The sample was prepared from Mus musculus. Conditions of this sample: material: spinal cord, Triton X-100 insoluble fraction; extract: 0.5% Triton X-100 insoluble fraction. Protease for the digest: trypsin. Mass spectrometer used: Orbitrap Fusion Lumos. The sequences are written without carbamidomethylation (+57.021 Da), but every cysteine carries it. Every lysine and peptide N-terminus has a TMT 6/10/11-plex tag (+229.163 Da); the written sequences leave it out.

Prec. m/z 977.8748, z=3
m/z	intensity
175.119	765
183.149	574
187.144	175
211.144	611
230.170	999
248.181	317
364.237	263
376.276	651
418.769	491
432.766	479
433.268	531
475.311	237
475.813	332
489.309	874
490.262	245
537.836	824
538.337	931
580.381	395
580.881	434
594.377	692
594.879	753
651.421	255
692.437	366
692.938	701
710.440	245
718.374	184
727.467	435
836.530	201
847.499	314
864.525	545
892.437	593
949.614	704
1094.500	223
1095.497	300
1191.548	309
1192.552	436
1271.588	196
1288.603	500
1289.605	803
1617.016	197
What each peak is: [(175.119, "y1"), (183.149, "internal LP-CO"), (211.144, "internal LP"), (230.170, "tag ion"), (364.237, "b4^2+"), (432.766, "b5^2+"), (433.268, "b5^2+ 13C"), (489.309, "b6^2+"), (490.262, "y4"), (537.836, "b7^2+"), (538.337, "b7^2+ 13C"), (594.377, "b8^2+"), (594.879, "b8^2+ 13C"), (692.437, "b10-H2O^2+"), (710.440, "b4-NH3"), (718.374, "y6"), (727.467, "b4"), (836.530, "a5"), (847.499, "b5-NH3"), (864.525, "b5"), (892.437, "y8"), (1094.500, "y10"), (1095.497, "y10 13C"), (1191.548, "y11"), (1192.552, "y11 13C"), (1288.603, "y12")]
Call: LRVEHLPLLTIEPPSDSSVELSDR
Certainty: high, 99%
Chemical formula: C126[13C]4H216N33[15N]O42
Theoretical neutral mass: 2930.5916 Da
Explained intensity: 69%
Bond coverage: 12 of 23
Protein: IQ motif and SEC7 domain-containing protein 1 (Iqsec1, Q8R0S2)
Location: 370-393